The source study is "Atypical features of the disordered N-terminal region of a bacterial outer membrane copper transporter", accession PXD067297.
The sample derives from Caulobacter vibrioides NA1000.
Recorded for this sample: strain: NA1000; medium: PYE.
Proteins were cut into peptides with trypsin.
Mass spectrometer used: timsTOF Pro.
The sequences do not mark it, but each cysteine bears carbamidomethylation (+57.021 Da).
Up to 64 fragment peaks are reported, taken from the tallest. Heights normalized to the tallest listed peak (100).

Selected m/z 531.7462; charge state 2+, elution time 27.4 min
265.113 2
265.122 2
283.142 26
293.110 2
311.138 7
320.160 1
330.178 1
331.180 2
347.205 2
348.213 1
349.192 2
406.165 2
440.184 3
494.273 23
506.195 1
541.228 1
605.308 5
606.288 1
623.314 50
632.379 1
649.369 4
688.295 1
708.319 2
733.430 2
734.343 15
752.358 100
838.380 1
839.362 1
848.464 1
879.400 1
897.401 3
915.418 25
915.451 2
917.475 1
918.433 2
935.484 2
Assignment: FYEEFATR, 99%
Precursor mass error: -3.7 ppm | Bond coverage: 5 of 7 | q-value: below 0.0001 | Protein's organism: Caulobacter vibrioides | Observed mass: 1061.478 Da | Order not fixed by the main ion series: A6-R8
Interpreted peaks:
265.113 2 ?
265.122 2 ?
283.142 26 a2
293.110 2 ?
311.138 7 b2
320.160 1 internal-FAT
330.178 1 y3-NH3
331.180 2 ?
347.205 2 y3
348.213 1 ?
349.192 2 ?
406.165 2 ?
440.184 3 b3
494.273 23 y4
506.195 1 ?
541.228 1 ?
605.308 5 y5-H2O
606.288 1 y5-NH3
623.314 50 y5
632.379 1 ?
649.369 4 ?
688.295 1 ?
708.319 2 ?
733.430 2 ?
734.343 15 y6-H2O
752.358 100 y6
838.380 1 ?
839.362 1 ?
848.464 1 ?
879.400 1 ?
897.401 3 y7-H2O
915.418 25 y7
915.451 2 ?
917.475 1 ?
918.433 2 ?
935.484 2 ?